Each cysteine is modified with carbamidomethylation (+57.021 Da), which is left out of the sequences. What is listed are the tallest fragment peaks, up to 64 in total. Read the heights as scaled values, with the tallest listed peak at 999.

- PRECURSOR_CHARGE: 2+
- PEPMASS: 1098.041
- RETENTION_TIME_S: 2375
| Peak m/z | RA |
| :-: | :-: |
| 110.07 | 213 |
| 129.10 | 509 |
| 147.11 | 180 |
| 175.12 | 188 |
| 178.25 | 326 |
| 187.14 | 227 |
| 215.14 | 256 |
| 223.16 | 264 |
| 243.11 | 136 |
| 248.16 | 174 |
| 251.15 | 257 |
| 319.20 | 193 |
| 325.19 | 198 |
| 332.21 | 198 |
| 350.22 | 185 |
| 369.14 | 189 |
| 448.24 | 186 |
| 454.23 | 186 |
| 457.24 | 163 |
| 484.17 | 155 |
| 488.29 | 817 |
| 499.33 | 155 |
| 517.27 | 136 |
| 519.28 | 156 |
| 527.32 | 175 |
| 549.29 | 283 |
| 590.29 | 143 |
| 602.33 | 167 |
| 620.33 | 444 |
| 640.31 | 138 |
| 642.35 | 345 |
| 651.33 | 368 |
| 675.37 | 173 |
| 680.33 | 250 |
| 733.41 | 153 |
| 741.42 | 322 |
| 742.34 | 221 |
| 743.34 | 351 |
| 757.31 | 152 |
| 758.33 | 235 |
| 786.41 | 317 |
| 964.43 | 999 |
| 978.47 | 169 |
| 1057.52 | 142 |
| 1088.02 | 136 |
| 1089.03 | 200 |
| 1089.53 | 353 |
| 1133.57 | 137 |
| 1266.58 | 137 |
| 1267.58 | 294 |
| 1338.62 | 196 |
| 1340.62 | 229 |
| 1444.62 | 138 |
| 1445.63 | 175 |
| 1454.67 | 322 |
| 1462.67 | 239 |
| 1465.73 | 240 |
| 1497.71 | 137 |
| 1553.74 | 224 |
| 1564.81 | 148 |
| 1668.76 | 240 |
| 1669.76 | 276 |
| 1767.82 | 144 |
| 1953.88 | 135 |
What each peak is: y1-H2O 129.10, y1 147.11, y2 248.16, y3 319.20, y4 448.24, a5 499.33, b5 527.32, y5 549.29, y6 620.33, b6 642.35, y7 733.41, b7 741.42, b10 1057.52, p-H2O^2+ 1089.03, p-NH3^2+ 1089.53, y12 1340.62, y13 1454.67, b13 1462.67, y14 1553.74, y15 1668.76, y15 13C 1669.76, y16 1767.82, y18 1953.88
Top candidate: KIGEVDVNSDEFEIATEATK, probability 99%
Modifications: none
Calculated mass: 2194.0641 Da
Cleavages seen: 14 of 19
Source protein: Secretion protein (CTI16_01260, A0AAJ3RIC4)
Organism: Prevotella intermedia
Precursor neutral mass: 2194.067 Da
Residues whose order the peaks leave open: K1-I2, G3-E4, S9-D10, E11-E13

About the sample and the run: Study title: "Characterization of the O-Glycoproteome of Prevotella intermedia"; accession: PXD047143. The sample originates from Prevotella intermedia ATCC 25611 = DSM 20706. Protease: trypsin. Acquisition was done on Orbitrap Fusion Lumos.